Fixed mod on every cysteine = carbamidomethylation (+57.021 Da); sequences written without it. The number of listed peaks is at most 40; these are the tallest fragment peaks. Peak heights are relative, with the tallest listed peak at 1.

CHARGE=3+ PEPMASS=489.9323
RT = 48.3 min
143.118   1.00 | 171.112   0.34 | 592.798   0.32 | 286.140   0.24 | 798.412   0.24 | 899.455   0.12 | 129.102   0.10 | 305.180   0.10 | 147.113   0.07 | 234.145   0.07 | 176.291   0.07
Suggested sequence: GLLGDLTGHLADASK - 99%
Modifications: none
Chemical formula: C63H106N18O22
Calculated mass: 1466.7729 Da
Error: +1.5 ppm
Intensity explained: 98%
Measured neutral mass: 1466.775 Da
Order not fixed by the main ion series: G1-L2, G4-L6, G8-D12
Fragment matches: 147.113 is y1+ | 234.145 is y2+ | 305.180 is y3+ | 798.412 is y8+ | 899.455 is y9+ | 592.798 is y12++ | 171.112 is b2+ | 129.102 is y1-H2O+ | 143.118 is a2+ | 286.140 is int(LGD)

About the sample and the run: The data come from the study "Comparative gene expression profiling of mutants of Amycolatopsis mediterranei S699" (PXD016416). Sample organism: Amycolatopsis mediterranei S699. Sample conditions: material: cells. Protein cleavage by trypsin. Instrument for these spectra: Q Exactive.